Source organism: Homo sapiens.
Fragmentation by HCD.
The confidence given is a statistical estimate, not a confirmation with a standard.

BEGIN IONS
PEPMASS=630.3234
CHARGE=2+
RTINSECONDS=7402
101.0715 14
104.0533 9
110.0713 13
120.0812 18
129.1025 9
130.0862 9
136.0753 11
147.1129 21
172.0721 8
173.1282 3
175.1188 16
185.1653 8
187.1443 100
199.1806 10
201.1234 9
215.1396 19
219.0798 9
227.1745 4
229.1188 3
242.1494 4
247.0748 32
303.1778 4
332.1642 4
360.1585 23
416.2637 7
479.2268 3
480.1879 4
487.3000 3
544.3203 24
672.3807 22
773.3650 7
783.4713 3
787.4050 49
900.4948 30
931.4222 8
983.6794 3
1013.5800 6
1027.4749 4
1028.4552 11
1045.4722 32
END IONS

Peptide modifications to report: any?
No, none.

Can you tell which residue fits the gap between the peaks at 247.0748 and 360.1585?
Peak-to-peak difference 113.0837; matches leucine or isoleucine (L/I), residue mass 113.0841.

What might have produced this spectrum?
MDILDQGALQR
Confidence: high

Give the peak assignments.
* 787.4050 = y7
* 247.0748 = b2
* 900.4948 = y8
* 544.3203 = y5
* 360.1585 = b3
* 672.3807 = y6
* 175.1188 = y1
* 101.0715 = immonium Q
* 199.1806 = internal IL-CO
* 219.0798 = a2
* 201.1234 = internal DI-CO
* 104.0533 = immonium M
* 416.2637 = y3
* 1013.5800 = y9
* 242.1494 = internal LQ
* 332.1642 = a3
* 303.1778 = y2
* 227.1745 = internal IL
* 229.1188 = internal DI
* 487.3000 = y4

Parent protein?
UDP-glucose 4-epimerase (GALE, Q14376), residues 65 to 75.